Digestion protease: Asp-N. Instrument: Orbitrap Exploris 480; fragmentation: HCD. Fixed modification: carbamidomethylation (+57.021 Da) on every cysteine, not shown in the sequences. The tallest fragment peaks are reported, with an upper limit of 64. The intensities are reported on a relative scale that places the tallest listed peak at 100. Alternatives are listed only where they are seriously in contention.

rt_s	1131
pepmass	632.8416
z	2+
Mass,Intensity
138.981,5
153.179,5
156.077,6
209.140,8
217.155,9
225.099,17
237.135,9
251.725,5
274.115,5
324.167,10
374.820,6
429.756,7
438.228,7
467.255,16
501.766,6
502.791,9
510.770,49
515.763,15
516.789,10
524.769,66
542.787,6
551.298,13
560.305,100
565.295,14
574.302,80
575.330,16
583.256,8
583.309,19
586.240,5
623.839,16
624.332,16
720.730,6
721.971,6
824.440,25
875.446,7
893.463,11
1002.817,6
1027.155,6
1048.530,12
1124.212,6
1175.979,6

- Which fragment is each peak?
  217.155  y2
575.330  y10(2+)
583.256  b5
824.440  b7
1048.530  b9
524.769  b9(2+)
574.302  b10(2+)
893.463  b8-18
515.763  b9-18(2+)
565.295  b10-18(2+)
623.839  precursor-18(2+)
624.332  precursor-17(2+)
209.140  internal HV-28
225.099  internal SH
237.135  internal HV
324.167  internal SHV

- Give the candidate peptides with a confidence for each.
  DSSHRLKSHVV, probability 0.99

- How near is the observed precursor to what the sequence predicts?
  +0.2 ppm, based on a calculated m/z of 632.8415.

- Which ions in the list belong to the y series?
  y2 and y10.